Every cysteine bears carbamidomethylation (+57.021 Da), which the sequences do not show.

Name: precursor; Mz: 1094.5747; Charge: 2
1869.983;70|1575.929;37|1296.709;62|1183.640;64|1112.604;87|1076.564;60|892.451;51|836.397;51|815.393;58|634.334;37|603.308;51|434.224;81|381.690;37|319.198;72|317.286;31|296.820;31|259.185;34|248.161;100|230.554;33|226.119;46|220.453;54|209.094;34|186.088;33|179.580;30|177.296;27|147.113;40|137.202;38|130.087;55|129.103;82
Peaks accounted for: 147.11 (y1 +K); 248.16 (y2 +T); 319.20 (y3 +A); 434.22 (y4 +D); 634.33 (y6 +SI); 892.45 (y10); 1076.56 (y12 +AL); 603.31 (b5); 815.39 (b7 +PD); 1112.60 (b10 +ALI); 1183.64 (b11 +A); 1296.71 (b12 +L); 1869.98 (b19); 129.10 (y1-H2O); 130.09 (y1-NH3)
Interpretation: MMALRPDALIALGGGSSIDATK, probability 90%
Chemical formula: C93H162N26O30S2 | Calculated monoisotopic mass: 2187.1392 Da | Precursor error: -2.0 ppm | Cleavages seen: 10 of 21 | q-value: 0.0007

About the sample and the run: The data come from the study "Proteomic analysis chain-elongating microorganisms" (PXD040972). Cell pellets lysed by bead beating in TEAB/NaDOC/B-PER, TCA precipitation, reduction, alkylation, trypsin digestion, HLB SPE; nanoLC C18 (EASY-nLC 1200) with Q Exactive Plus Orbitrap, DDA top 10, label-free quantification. Conditions of this sample: organism: Clostridium kluyveri-dominated enrichment culture; material: cell pellet; medium: mineral medium. Proteolytic enzyme: trypsin. For these spectra the fragmentation method was HCD.